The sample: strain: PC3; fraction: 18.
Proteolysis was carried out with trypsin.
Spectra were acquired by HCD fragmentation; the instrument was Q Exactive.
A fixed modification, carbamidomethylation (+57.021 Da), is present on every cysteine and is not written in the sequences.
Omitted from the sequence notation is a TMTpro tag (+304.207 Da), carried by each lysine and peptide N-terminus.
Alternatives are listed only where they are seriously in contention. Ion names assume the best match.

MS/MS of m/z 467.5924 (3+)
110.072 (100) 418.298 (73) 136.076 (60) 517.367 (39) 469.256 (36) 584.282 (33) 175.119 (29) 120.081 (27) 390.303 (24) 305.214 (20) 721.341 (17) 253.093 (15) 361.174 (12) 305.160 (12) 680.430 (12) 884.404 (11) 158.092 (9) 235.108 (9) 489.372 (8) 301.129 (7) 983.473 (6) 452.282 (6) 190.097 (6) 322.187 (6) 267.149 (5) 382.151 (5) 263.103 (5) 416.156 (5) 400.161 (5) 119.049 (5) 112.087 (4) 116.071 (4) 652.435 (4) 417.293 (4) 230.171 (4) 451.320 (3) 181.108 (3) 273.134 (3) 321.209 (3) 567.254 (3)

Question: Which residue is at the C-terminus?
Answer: Arginine, i.e. R.

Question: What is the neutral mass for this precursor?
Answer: It comes to 1399.755 Da, via (m/z − 1.00728) × 3.

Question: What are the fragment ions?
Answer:
y1+	175.119
y2+	322.187
y3+	469.256
y4+	584.282
y5+	721.341
y5++	361.174
y6+	884.404
y7+	983.473
b1+	418.298
b2+	517.367
b3+	680.430
y1-NH3+	158.092
y2-NH3+	305.160
y4-NH3+	567.254
a1+	390.303
a2+	489.372
a3+	652.435
DF-CO internal	235.108
HD internal	253.093
DF internal	263.103
YH-CO internal	273.134
YH internal	301.129
HDF internal	400.161
YHD internal	416.156
imm. H	110.072
imm. R-NH3	112.087
imm. F	120.081
imm. Y	136.076
tag ion	305.214

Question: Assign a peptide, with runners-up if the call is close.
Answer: LVYHDFFR [secure]

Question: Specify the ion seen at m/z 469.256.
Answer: The peak at m/z 469.256 is the ion y3+, which here means the last 3 residues (FFR), charge 1+.

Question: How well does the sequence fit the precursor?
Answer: -1.4 ppm, based on a calculated m/z of 467.5930.

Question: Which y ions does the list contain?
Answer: y1, y2, y3, y4, y5, y6 and y7.